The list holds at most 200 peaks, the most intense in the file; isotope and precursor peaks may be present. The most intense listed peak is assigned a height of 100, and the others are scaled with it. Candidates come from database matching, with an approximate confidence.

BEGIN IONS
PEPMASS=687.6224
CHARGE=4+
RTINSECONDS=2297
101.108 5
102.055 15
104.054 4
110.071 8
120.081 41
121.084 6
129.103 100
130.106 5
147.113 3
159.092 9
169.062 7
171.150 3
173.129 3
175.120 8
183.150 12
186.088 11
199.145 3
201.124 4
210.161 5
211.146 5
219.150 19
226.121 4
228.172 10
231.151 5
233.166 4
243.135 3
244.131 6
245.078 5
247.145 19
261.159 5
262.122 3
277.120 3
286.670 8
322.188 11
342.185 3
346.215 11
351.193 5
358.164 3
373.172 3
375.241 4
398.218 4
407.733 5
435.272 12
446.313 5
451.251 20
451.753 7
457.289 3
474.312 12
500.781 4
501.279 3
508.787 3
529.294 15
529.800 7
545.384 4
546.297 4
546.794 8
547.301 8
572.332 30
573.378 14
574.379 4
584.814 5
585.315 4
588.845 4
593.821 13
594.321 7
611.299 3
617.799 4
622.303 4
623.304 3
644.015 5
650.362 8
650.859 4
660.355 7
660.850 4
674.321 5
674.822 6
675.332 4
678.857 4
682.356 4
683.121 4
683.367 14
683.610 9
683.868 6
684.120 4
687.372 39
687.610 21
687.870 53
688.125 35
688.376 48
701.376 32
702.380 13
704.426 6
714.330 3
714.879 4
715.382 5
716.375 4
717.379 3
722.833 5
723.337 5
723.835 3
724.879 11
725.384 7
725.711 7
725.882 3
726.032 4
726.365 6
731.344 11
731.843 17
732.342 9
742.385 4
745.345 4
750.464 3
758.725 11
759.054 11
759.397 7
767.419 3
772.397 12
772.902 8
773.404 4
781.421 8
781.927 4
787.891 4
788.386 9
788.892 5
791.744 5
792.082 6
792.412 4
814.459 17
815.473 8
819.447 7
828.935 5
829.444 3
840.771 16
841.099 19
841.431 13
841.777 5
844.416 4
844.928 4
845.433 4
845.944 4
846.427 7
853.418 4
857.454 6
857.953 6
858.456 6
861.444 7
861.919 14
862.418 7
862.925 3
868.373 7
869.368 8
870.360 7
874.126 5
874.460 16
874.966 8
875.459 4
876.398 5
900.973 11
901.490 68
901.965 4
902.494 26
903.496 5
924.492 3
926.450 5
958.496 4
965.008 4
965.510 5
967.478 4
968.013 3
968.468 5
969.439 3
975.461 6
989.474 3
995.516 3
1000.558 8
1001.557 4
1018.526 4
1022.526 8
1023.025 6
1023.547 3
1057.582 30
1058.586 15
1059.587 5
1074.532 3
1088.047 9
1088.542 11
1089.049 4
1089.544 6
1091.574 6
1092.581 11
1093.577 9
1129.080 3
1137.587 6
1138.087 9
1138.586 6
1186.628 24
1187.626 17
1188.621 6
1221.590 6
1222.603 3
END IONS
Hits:
1. KVFVVMDKSGIDEIEGVSIEHLFR (prob. 99%)
Formula: C124H199N31O37S | Theoretical neutral mass: 2746.4364 Da | Intensity explained: 58% | Source protein: Transcriptional regulator GfcR (gfcR, Q6M139) | Observed mass: 2746.460 Da | Residues whose order the peaks leave open: K1-V2
Assigned peaks:
y7	901.490
imm F	120.081
y5	701.376
y9	1057.582
y4	572.332
y7 13C	902.494
y10	1186.628
y7^2	451.251
internal-VF	247.145
internal-VF-CO	219.150
y22^3 13C	841.099
y6	814.459
y10 13C	1187.626
b16^2	874.460
y22^3	840.771
y9 13C	1058.586
imm E	102.055
y9^2	529.294
precursor-NH3^4	683.367
b5	573.378
y22^3 13C2	841.431
y10^2	593.821
y5 13C	702.380
b4	474.312
y3	435.272
y13^2	772.397
b13^2	724.879
internal-VFV	346.215
y19^2 13C	1088.542
y20^3	758.725
y2	322.188
y20^3 13C	759.054
y16^2	900.973
b2	228.172
y20^2 13C	1138.087
y19^2	1088.047
imm H	110.071
b14^2	781.421
y18^2	1022.526
y4^2	286.670
y13^2 13C	772.902
y1	175.120
y8	1000.558
b16^2 13C	874.966
y11^2	650.362
y9^2 13C	529.800
b7	819.447
y10^2 13C	594.321
y7^2 13C	451.753
b12^2	660.355
b13^2 13C	725.384
y15^2 13C2	858.456
y20^2 13C2	1138.586
y20^2	1137.587
y21^3 13C	792.082
y10 13C2	1188.621
y18^2 13C	1023.025
b6	704.426
y15^2 13C	857.953
y15^2	857.454
internal-DK	244.131
y19^2 13C3	1089.544
imm F 13C	121.084
y10-H2O^2	584.814
y7 13C2	903.496
internal-DE	245.078
b2-NH3	211.146
y9 13C2	1059.587
y21^3	791.744
y5^2	351.193
internal-LF	261.159
y12^2 13C	715.382
y17^2 13C	965.510
y6^2	407.733
y14^2	828.935
a1	101.108
b2-H2O	210.161
a4	446.313
b3	375.241
y8 13C	1001.557
y13^2 13C2	773.404
b18-H2O^2	958.496
internal-HLF	398.218
internal-LF-CO	233.166
y21^3 13C2	792.412
y11^2 13C	650.859
y19^2 13C2	1089.049
y12^2	714.879
internal-SI	201.124
y8^2	500.781
b14^2 13C	781.927
imm M	104.054
b10^2	546.297
precursor-H2O^4	683.121
a5	545.384
b5 13C	574.379
y10-H2O^2 13C	585.315
y17^2	965.008
b13-NH3^2	716.375
y5-H2O^2	342.185
y14^2 13C	829.444
internal-SI-CO	173.129
internal-VV	199.145
y8^2 13C	501.279
internal-EI	243.135
internal-VV-CO	171.150
y20-NH3^2	1129.080
b4-NH3	457.289
b13^2 13C2	725.882
internal-SGID	373.172
internal-IDE	358.164
b9-H2O^2	508.787

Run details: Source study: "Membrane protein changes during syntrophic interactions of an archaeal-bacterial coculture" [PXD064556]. The study's record names Nitratidesulfovibrio vulgaris str. Hildenborough and Methanococcus maripaludis S2. Experimental condition: material: whole cells; medium: CCMA medium, anaerobic, 37 °C; time: stationary phase. Digest: trypsin. Acquisition details: instrument Orbitrap Exploris 480, fragmentation HCD.